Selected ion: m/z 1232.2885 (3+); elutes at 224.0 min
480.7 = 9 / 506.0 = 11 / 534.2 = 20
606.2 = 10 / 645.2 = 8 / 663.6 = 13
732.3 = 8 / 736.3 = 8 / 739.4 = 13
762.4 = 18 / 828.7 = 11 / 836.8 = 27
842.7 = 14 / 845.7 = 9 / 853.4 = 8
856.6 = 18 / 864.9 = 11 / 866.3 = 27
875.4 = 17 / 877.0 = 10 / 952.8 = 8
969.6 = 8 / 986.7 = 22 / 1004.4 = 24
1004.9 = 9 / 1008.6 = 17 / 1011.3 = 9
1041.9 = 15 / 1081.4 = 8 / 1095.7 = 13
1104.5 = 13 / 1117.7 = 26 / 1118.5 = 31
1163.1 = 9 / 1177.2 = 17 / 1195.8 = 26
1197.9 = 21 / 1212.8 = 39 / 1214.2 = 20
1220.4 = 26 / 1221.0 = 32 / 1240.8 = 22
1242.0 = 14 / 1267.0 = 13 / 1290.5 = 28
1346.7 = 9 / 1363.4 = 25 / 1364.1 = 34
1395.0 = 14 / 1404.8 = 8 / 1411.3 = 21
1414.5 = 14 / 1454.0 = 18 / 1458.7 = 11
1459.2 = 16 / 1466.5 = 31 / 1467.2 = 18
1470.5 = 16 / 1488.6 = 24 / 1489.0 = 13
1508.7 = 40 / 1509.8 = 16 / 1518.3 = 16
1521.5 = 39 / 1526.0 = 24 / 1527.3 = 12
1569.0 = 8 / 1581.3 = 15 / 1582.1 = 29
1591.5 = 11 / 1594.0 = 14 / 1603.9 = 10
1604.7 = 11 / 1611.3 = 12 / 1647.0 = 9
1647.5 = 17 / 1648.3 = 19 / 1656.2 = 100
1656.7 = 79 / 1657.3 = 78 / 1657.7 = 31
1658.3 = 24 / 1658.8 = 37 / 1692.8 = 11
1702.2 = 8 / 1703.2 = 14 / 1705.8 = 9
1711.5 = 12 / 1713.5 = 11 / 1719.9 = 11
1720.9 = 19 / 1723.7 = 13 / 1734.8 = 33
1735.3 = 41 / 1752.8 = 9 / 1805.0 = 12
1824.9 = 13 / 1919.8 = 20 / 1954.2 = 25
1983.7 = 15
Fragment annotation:
- 534.2: y4
- 762.4: y6
- 875.4: y7
- 1004.4: y8
- 1117.7: y9
- 1488.6: y12
- 1603.9: y13
- 1290.5: y21^2
- 1364.1: y22^2
- 1656.2: y27^2
- 1705.8: y28^2
- 1734.8: y29^2
- 969.6: b9
- 736.3: b13^2
- 1346.7: b23^2
- 1467.2: b25^2
- 1581.3: b27^2
- 1647.0: b28^2
- 1711.5: b29^2
- 739.4: b7-18
Putative peptide: QVGVPYIIVFLNKC[Carbamidomethyl]DMVDDEELLELVEMEVR - secure
Mods: carbamidomethylation on C14
Formula: C164H264N38O52S3
Theoretical neutral mass: 3693.8344 Da
Explained intensity: 22%
Backbone bonds with an ion: 15 of 30
Protein match: Elongation factor Tu (tufA, P0A6N3)
Protein positions: 125-155

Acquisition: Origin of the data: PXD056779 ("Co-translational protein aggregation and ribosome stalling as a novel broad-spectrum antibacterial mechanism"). The biological source of the sample is Escherichia coli. The sample: material: cells. Protease: trypsin. Tandem mass spectra were obtained on LTQ Orbitrap Elite. The fragment scans are low resolution (about ±0.5 m/z).